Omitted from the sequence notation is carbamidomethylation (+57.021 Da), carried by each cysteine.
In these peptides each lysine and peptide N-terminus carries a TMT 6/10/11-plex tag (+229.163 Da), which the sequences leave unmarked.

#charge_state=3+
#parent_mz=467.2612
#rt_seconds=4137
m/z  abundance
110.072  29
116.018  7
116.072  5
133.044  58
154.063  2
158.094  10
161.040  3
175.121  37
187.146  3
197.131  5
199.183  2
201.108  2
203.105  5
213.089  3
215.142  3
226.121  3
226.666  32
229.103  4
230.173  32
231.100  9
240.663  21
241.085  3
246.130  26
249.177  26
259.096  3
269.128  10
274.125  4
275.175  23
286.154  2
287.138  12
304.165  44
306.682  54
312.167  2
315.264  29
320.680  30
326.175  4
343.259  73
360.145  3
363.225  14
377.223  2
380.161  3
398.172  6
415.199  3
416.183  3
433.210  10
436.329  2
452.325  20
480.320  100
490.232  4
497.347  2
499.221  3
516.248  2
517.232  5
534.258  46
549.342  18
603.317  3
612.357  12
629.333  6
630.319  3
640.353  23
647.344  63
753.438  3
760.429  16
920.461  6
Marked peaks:
110.072 immonium H
133.044 immonium C(cam)
158.094 y1-NH3
175.121 y1
187.146 internal LT-CO
197.131 internal LT-H2O
203.105 internal TE-CO
213.089 internal TE-H2O
215.142 internal LT
230.173 cleaved tag
231.100 internal TE
240.663 b2(2+)
241.085 internal EE-H2O
246.130 internal CI-CO
259.096 internal EE
274.125 internal CI
286.154 y2-H2O
287.138 y2-NH3
304.165 y2
315.264 a1
320.680 b3(2+)
343.259 b1
360.145 internal TEE
377.223 b4(2+)
415.199 y3-H2O
416.183 y3-NH3
433.210 y3
452.325 a2
480.320 b2
516.248 y4-H2O
517.232 y4-NH3
534.258 y4
612.357 a3
629.333 y5-H2O
630.319 y5-NH3
640.353 b3
647.344 y5
753.438 b4
760.429 y6
920.461 y7
Proposed peptide: IHCILTEER 99%
Modified residues: only the fixed ones; Formula: C57[13C]4H103N16[15N]O18S; Precursor error: +8.9 ppm; Share of listed intensity explained: 77%; Bonds covered: 8 of 8; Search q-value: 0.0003; Protein match: GTPase Era (era, B8FUL0); Position in protein: 51-59; Organism: Desulfitobacterium hafniense; Measured neutral mass: 1398.762 Da; Order not shown by the fragments: none

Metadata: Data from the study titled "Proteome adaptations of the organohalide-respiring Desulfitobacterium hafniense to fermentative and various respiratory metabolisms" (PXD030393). The material is from Desulfitobacterium hafniense DCB-2. Protease: trypsin. How were the spectra acquired? On Orbitrap Fusion Lumos, using HCD.